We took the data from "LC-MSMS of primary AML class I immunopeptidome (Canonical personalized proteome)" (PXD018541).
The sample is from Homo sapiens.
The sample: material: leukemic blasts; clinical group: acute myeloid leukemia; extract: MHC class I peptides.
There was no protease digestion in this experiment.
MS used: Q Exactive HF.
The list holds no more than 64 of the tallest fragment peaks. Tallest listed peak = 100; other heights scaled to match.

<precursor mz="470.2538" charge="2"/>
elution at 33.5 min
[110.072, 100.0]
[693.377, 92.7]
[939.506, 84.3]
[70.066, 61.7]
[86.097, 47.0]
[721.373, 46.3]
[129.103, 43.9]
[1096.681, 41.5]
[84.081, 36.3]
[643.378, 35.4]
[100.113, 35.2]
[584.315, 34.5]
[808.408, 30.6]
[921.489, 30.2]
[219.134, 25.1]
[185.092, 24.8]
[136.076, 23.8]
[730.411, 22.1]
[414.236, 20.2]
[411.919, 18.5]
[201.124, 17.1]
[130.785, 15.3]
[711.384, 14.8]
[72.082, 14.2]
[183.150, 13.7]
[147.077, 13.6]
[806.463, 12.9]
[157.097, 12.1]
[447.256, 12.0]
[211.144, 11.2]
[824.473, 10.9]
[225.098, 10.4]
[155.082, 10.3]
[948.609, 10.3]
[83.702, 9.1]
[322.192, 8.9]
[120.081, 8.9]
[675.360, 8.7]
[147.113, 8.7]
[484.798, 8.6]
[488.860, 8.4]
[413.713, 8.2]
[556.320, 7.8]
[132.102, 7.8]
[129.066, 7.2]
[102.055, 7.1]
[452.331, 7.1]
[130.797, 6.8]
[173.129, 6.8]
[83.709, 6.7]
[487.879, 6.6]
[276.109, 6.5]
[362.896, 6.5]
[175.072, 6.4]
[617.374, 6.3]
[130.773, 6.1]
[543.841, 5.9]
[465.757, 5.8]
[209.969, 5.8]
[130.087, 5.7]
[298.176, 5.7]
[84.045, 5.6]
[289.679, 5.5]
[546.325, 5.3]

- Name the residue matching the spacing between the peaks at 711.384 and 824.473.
  The distance between the peaks is 113.089, which fits the residue mass of leucine or isoleucine (L/I), 113.084.

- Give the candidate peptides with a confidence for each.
  DLRQAHSL, probability 98%

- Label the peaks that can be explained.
  - 110.072: immonium H
- 693.377: y6-H2O
- 939.506: parent
- 86.097: immonium L/I
- 721.373: b6
- 584.315: b5
- 808.408: b7
- 219.134: y2
- 201.124: a2
- 711.384: y6
- 806.463: y7-H2O
- 824.473: y7
- 556.320: a5
- 132.102: y1
- 84.045: immonium Q-NH3
Likely interfering peptide: LPSPVTAQK/2 at m/z 470.78, with y1 147.113, b2 211.144, b3 298.176, y4 447.256, y5 546.325, y6 643.378, y7 730.411